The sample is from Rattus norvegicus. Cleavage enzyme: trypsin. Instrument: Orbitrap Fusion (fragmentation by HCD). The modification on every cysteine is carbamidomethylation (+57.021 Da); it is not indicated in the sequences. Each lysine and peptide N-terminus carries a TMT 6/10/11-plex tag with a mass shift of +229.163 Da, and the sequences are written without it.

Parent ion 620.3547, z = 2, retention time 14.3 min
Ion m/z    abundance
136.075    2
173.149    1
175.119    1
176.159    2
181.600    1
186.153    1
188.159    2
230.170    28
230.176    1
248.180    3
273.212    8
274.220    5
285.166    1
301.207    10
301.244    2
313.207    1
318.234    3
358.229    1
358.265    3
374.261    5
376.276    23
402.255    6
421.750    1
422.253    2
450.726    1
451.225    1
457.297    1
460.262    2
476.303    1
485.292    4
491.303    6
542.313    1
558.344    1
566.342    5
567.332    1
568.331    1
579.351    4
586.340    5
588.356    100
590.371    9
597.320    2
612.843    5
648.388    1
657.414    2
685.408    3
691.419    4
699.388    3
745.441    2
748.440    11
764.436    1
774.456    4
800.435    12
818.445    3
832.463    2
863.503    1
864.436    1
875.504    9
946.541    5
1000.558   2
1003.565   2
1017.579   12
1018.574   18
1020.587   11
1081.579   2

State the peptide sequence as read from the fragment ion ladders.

The precursor has m/z 620.3547 and charge 2+, which gives a neutral mass of 1238.695 Da.

y-ion ladder, read starting at the C-terminus, from H2O plus a proton (19.018):
y1 376.276: +357.258 = K(+229.16)
y2 491.303: +115.027 = D
y3 590.371: +99.068 = V
y4 691.419: +101.048 = T
From the final y ion to the full peptide (MH+): 548.28 = residues not identified by this step

b ladder from the N-terminus, baseline proton = 1.007:
b1 301.207: +300.200 = A with the terminal +229.16
b2 402.255: +101.048 = T
b 864.436: +462.181 = residues not identified by this step
Gap from the last b ion to MH+ - H2O: 357.26 = K(+229.16)

The complement of y 691.419 lies 147.04 from b 402.255: M(+15.99)

The matching peptide is ATM[Oxidation]TVDK; 1238.695 Da is its calculated mass.

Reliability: high
Marked peaks: cleaved tag 230.170, a1 273.212, b1 301.207, y1-H2O 358.265, a2 374.261, y1 376.276, b2 402.255, b3-CH4SO 485.292, y2 491.303, b4-CH4SO 586.340, precursor-CH4SO++ 588.356, y3 590.371, b5-CH4SO 685.408, y4 691.419, y5-CH4SO 774.456, b6-CH4SO 800.435, b6 864.436, y6-CH4SO 875.504